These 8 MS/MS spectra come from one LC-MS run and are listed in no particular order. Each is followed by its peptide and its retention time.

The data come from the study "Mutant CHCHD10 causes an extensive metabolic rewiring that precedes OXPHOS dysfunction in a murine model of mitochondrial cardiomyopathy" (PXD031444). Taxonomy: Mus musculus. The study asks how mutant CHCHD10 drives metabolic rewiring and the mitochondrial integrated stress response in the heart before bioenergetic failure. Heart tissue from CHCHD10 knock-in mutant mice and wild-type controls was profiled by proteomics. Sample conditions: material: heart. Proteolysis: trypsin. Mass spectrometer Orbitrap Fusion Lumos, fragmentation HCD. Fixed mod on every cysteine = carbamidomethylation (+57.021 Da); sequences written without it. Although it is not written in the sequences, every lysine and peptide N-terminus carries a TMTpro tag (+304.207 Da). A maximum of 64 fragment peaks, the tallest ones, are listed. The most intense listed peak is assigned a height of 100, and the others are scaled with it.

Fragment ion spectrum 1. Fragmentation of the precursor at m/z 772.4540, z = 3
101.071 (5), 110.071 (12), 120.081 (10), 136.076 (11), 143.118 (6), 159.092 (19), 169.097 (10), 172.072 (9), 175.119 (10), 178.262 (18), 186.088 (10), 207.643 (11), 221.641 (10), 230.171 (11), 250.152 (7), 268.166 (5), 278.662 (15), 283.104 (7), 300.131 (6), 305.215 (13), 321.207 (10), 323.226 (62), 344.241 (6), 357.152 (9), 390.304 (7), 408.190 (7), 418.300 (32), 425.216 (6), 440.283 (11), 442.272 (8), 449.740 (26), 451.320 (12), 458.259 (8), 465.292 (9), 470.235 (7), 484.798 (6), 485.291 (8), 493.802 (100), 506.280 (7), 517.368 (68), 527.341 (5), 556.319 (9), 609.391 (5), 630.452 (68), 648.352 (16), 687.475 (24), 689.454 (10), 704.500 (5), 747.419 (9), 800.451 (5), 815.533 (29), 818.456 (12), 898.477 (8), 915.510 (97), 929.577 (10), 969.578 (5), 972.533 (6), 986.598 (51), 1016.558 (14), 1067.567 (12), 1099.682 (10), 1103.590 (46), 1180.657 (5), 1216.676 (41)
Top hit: LVIGQNGILSTPAVSCIIR, probability 99%
Fragment assignments:
m/z 175.119: y1
m/z 648.352: y5
m/z 747.419: y6
m/z 818.456: y7
m/z 915.510: y8
m/z 458.259: y8(2+)
m/z 1016.558: y9
m/z 1103.590: y10
m/z 1216.676: y11
m/z 418.300: b1
m/z 517.368: b2
m/z 630.452: b3
m/z 687.475: b4
m/z 815.533: b5
m/z 929.577: b6
m/z 986.598: b7
m/z 1099.682: b8
m/z 800.451: y7-H2O
m/z 898.477: y8-NH3
m/z 969.578: b7-NH3
m/z 390.304: a1
m/z 169.097: int. PA
m/z 172.072: int. NG
m/z 186.088: int. GQ
m/z 268.166: int. PAV
m/z 300.131: int. GQN
m/z 357.152: int. GQNG
m/z 101.071: immonium Q
m/z 305.215: tag ion
Recorded at 96.2 min

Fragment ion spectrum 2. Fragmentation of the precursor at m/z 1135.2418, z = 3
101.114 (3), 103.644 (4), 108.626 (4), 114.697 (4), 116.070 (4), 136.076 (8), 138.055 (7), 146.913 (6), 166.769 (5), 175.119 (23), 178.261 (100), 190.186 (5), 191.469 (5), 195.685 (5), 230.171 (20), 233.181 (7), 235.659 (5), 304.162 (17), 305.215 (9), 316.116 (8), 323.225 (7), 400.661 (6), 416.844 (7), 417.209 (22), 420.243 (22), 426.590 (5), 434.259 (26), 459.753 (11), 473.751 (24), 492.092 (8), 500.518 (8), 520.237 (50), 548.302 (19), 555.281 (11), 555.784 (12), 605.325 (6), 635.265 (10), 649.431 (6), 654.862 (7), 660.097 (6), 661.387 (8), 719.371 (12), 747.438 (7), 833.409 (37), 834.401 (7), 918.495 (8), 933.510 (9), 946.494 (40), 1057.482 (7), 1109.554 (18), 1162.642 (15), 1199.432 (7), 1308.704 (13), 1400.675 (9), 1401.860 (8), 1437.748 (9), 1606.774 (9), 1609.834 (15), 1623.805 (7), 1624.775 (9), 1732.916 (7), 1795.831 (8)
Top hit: EGGGNNLYGEEMVQALEQLKDSEER, probability 99%
Fragment assignments:
m/z 175.119: y1
m/z 304.162: y2
m/z 520.237: y4
m/z 635.265: y5
m/z 1308.704: y8
m/z 654.862: y8(2+)
m/z 1437.748: y9
m/z 434.259: b1
m/z 548.302: b3
m/z 605.325: b4
m/z 719.371: b5
m/z 833.409: b6
m/z 946.494: b7
m/z 1109.554: b8
m/z 1162.642: y7-H2O
m/z 1732.916: y12-NH3
m/z 1606.774: b24-NH3(2+)
m/z 918.495: a7
m/z 316.116: int. GEE
m/z 136.076: immonium Y
m/z 305.215: tag ion
Recorded at 100.4 min

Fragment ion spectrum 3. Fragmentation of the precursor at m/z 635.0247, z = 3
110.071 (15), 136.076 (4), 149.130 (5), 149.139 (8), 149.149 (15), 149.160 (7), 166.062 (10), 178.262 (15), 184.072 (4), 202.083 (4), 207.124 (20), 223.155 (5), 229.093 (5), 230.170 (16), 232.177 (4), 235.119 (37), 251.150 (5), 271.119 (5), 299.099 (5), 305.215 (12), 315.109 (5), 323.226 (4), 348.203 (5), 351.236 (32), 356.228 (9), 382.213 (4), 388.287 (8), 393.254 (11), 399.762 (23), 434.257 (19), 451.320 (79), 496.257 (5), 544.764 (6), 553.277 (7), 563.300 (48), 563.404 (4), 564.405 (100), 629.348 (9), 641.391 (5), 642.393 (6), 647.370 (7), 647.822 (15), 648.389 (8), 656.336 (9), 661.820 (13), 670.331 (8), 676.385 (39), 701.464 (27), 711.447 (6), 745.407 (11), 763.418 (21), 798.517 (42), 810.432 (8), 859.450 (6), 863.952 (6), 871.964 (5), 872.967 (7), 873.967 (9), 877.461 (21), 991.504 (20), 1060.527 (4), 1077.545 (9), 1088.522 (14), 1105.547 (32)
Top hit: EEISNNNPHLK, probability 99%
Fragment assignments:
m/z 451.320: y1
m/z 564.405: y2
m/z 701.464: y3
m/z 351.236: y3(2+)
m/z 798.517: y4
m/z 399.762: y4(2+)
m/z 434.257: b1
m/z 563.300: b2
m/z 676.385: b3
m/z 763.418: b4
m/z 877.461: b5
m/z 991.504: b6
m/z 1105.547: b7
m/z 670.331: b9(2+)
m/z 745.407: b4-H2O
m/z 859.450: b5-H2O
m/z 1088.522: b7-NH3
m/z 661.820: b9-NH3(2+)
m/z 648.389: a3
m/z 1077.545: a7
m/z 629.348: parent-NH3(3+)
m/z 184.072: int. SN-H2O
m/z 202.083: int. SN
m/z 207.124: int. PH-CO
m/z 223.155: int. HL-CO
m/z 229.093: int. NN
m/z 235.119: int. PH
m/z 251.150: int. HL
m/z 348.203: int. PHL
m/z 110.071: immonium H
m/z 305.215: tag ion
Recorded at 27.6 min

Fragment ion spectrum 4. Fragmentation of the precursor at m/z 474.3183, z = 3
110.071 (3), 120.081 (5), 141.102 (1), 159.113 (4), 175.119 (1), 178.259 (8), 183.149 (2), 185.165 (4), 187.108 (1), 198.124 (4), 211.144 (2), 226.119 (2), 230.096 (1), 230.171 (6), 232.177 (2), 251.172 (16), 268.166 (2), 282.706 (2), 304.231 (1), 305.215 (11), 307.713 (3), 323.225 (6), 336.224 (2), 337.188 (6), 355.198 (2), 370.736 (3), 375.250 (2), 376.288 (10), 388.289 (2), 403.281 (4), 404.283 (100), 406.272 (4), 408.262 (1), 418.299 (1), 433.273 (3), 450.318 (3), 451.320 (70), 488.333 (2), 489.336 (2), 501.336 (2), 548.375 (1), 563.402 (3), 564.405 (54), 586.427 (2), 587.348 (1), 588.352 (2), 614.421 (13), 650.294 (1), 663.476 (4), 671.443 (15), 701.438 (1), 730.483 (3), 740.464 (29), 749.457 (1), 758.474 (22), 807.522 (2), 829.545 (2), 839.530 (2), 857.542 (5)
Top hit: VPLGSVIK, probability 99%
Fragment assignments:
m/z 451.320: y1
m/z 564.405: y2
m/z 282.706: y2(2+)
m/z 663.476: y3
m/z 807.522: y5
m/z 404.283: b1
m/z 501.336: b2
m/z 614.421: b3
m/z 671.443: b4
m/z 758.474: b5
m/z 857.542: b6
m/z 740.464: b5-H2O
m/z 839.530: b6-H2O
m/z 376.288: a1
m/z 586.427: a3
m/z 730.483: a5
m/z 829.545: a6
m/z 159.113: int. SV-CO
m/z 183.149: int. PL-CO
m/z 187.108: int. SV
m/z 211.144: int. PL
m/z 268.166: int. PLG
m/z 355.198: int. PLGS
m/z 305.215: tag ion
Recorded at 66.0 min

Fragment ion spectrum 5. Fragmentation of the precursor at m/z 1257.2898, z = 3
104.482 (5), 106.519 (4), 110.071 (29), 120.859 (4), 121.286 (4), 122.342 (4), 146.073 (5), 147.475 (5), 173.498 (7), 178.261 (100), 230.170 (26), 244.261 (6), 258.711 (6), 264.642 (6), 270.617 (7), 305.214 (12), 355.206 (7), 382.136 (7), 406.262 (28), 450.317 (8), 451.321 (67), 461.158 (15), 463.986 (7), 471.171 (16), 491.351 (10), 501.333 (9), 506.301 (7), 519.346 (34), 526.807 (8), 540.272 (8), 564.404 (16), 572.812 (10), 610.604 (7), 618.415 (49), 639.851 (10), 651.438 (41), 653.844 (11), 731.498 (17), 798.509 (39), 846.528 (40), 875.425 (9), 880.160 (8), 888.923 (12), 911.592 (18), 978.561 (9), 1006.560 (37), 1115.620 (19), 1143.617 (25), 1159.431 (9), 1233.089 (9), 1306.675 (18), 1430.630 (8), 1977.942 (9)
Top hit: TLVLDCHYPEDEIGHEDEAESDIFSIK, probability 99%
Fragment assignments:
m/z 451.321: y1
m/z 564.404: y2
m/z 651.438: y3
m/z 798.509: y4
m/z 911.592: y5
m/z 406.262: b1
m/z 519.346: b2
m/z 618.415: b3
m/z 731.498: b4
m/z 846.528: b5
m/z 1006.560: b6
m/z 1143.617: b7
m/z 1306.675: b8
m/z 653.844: b8(2+)
m/z 888.923: b12(2+)
m/z 501.333: b2-H2O
m/z 491.351: a2
m/z 978.561: a6
m/z 1115.620: a7
m/z 382.136: int. HED
m/z 461.158: int. CHY
m/z 471.171: int. PEDE
m/z 110.071: immonium H
m/z 305.214: tag ion
Recorded at 81.6 min

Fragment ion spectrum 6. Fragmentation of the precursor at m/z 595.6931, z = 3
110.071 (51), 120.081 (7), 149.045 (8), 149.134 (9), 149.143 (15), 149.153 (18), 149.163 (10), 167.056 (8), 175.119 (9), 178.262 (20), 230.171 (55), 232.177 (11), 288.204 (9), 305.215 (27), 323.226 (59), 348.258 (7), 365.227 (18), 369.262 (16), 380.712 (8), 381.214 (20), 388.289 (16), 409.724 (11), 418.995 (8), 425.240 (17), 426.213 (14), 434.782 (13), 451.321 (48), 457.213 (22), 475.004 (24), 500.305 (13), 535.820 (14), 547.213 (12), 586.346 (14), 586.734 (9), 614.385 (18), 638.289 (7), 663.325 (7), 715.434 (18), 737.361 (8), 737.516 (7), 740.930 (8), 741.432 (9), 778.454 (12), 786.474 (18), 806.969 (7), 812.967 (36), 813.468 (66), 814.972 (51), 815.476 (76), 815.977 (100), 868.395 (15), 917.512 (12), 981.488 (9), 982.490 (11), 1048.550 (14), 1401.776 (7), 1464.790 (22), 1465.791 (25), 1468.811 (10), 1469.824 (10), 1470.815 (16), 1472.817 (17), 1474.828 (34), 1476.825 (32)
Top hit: KMMATYK, probability 99%
Fragment assignments:
m/z 451.321: y1
m/z 614.385: y2
m/z 715.434: y3
m/z 786.474: y4
m/z 917.512: y5
m/z 1048.550: y6
m/z 737.516: b1
m/z 369.262: b1(2+)
m/z 434.782: b2(2+)
m/z 500.305: b3(2+)
m/z 535.820: b4(2+)
m/z 586.346: b5(2+)
m/z 305.215: tag ion
Recorded at 40.9 min

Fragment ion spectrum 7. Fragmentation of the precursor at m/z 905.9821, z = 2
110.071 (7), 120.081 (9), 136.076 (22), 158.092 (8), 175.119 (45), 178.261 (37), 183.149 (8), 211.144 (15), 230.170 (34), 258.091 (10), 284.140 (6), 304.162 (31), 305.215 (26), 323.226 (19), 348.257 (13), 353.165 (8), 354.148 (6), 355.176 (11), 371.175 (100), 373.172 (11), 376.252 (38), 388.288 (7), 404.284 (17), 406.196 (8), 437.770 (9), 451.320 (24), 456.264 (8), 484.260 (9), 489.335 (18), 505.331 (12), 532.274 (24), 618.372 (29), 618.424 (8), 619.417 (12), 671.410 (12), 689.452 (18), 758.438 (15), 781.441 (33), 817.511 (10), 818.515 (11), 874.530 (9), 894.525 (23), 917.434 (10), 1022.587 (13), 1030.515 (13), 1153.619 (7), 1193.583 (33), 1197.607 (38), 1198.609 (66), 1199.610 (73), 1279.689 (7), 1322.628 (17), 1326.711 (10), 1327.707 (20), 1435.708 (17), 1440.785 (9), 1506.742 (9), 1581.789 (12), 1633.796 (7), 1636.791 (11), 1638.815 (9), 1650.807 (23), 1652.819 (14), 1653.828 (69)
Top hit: ALEYLQQEVEER, probability 99%
Fragment assignments:
m/z 175.119: y1
m/z 304.162: y2
m/z 532.274: y4
m/z 917.434: y7
m/z 1030.515: y8
m/z 1193.583: y9
m/z 1322.628: y10
m/z 1435.708: y11
m/z 376.252: b1
m/z 489.335: b2
m/z 618.372: b3
m/z 781.441: b4
m/z 894.525: b5
m/z 1022.587: b6
m/z 1279.689: b8
m/z 158.092: y1-NH3
m/z 348.257: a1
m/z 406.196: int. LEY
m/z 136.076: immonium Y
m/z 305.215: tag ion
Recorded at 78.2 min

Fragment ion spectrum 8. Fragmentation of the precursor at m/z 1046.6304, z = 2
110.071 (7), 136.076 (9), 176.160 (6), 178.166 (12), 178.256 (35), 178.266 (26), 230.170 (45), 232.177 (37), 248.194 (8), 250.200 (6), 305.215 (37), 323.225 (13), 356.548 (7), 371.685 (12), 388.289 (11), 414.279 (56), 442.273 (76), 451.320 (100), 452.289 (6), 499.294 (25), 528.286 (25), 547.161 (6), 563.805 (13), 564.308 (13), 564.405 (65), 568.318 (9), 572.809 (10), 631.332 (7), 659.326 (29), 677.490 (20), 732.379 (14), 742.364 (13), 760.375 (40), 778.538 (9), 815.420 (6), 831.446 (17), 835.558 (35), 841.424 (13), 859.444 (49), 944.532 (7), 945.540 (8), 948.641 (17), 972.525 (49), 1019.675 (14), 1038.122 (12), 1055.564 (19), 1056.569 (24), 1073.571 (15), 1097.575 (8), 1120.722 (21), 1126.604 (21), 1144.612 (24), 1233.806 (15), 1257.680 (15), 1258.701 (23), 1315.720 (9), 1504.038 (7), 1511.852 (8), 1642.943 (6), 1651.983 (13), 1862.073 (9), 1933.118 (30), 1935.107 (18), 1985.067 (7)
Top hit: HGCTVLTALGTILK, probability 99%
Fragment assignments:
m/z 451.320: y1
m/z 564.405: y2
m/z 677.490: y3
m/z 778.538: y4
m/z 835.558: y5
m/z 948.641: y6
m/z 1019.675: y7
m/z 1120.722: y8
m/z 1233.806: y9
m/z 442.273: b1
m/z 499.294: b2
m/z 659.326: b3
m/z 760.375: b4
m/z 859.444: b5
m/z 972.525: b6
m/z 1073.571: b7
m/z 1144.612: b8
m/z 572.809: b8(2+)
m/z 742.364: b4-H2O
m/z 841.424: b5-H2O
m/z 1055.564: b7-H2O
m/z 528.286: b7-H2O(2+)
m/z 1126.604: b8-H2O
m/z 563.805: b8-H2O(2+)
m/z 414.279: a1
m/z 631.332: a3
m/z 732.379: a4
m/z 831.446: a5
m/z 944.532: a6
m/z 1038.122: parent-NH3(2+)
m/z 110.071: immonium H
m/z 305.215: tag ion
m/z 564.308: b8-H2O(2+) isotope
m/z 945.540: a6 isotope
m/z 1056.569: b7-H2O isotope
Recorded at 89.9 min